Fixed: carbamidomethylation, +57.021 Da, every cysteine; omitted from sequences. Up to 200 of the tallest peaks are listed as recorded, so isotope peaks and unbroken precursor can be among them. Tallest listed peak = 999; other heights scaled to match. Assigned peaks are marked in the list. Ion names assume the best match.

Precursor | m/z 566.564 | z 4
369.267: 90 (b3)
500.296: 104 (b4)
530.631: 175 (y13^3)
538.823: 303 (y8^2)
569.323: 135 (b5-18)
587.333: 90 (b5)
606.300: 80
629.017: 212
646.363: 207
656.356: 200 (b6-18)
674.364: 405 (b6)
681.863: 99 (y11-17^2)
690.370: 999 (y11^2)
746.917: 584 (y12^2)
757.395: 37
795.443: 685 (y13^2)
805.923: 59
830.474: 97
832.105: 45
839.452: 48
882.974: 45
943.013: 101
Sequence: RVIMSSPLSTDLRQKYNVR [90%]
Modified residues: none; Molecular formula: C97H167N31O29S; Calculated monoisotopic mass: 2262.2267 Da; Source protein: Large ribosomal subunit protein uL24z (RPL26A, P51414); Organism: Arabidopsis thaliana; Neutral mass: 2262.227 Da

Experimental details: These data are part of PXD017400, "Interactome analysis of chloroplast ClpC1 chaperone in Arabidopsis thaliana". Source species: Arabidopsis thaliana. Recorded for this sample: material: rosette leaf, StrepTactin affinity eluate. Protease: trypsin. Instrument for these spectra: Q Exactive.